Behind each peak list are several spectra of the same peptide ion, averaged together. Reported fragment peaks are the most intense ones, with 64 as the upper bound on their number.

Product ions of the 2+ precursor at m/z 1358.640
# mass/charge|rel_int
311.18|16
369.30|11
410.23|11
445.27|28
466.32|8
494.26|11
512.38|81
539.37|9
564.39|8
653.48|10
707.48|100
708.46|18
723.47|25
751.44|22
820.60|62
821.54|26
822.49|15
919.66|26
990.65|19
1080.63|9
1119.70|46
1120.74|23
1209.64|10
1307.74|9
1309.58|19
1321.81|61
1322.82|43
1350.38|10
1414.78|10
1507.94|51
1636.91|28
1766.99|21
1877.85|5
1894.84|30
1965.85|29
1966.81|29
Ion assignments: a4 = 369.30, y4 = 445.27, b5-H2O = 494.26, b5 = 512.38, y6 = 707.48, y6 isotope = 708.46, a8 = 723.47, b8 = 751.44, y7 = 820.60, y7 isotope = 821.54, b9 = 822.49, y8 = 919.66, y9 = 990.65, b11 = 1080.63, y10 = 1119.70, y10 isotope = 1120.74, b12 = 1209.64, y24++ = 1309.58, y12 = 1321.81, y12 isotope = 1322.82, y13 = 1507.94, y14 = 1636.91, y16-NH3 = 1877.85, y16 = 1894.84, y17 = 1965.85, y17 isotope = 1966.81
Possible sequences:
- VPAEDPAAAEEEWSDEAVIYVNGVR (confidence 99%)
Molecular formula: C119H178N30O43; Calculated mass: 2715.2664 Da; Matched intensity: 88%; Stretches of unproven order: P2-D5, P6-A8, S14-D15, Y20-V21, N22-R25

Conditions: The sample material stems from Zea mays. Fragmentation by HCD. Fragment masses are of low resolution, good to about 0.5 m/z.